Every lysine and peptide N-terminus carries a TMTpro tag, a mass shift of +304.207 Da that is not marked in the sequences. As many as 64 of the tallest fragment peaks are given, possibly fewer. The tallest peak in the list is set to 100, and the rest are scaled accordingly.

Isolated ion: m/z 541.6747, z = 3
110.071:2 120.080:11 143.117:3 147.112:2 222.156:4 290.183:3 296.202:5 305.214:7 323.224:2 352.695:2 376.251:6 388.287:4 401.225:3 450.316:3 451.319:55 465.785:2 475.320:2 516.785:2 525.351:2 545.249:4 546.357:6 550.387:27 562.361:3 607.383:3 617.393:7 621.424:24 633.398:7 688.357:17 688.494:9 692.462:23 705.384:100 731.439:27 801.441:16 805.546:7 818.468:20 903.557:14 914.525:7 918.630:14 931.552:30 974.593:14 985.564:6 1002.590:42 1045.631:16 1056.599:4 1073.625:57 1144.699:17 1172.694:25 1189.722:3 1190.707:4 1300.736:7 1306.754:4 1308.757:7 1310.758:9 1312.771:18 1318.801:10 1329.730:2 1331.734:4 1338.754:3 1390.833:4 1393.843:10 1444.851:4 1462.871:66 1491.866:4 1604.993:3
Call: REDLLAAVK
Chance of being right: 0.99
Mods: only the fixed ones; Monoisotopic mass: 1622.0012 Da; Mass error: +0.6 ppm; Observed mass: 1622.002 Da; Order taken from the database: R1-D3
Annotation:
305.214 tag ion
401.225 b4-NH3++
451.319 y1
550.387 y2
562.361 a2
621.424 y3
688.357 b3-NH3
692.462 y4
705.384 b3
801.441 b4-NH3
805.546 y5
818.468 b4
903.557 a5
914.525 b5-NH3
918.630 y6
931.552 b5
974.593 a6
985.564 b6-NH3
1002.590 b6
1045.631 a7
1056.599 b7-NH3
1073.625 b7
1144.699 a8
1172.694 b8

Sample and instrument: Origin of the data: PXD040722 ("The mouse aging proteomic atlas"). Taxonomy: Mus musculus. Digestion of the proteins employed trypsin. Instrument for these spectra: Orbitrap Fusion Lumos.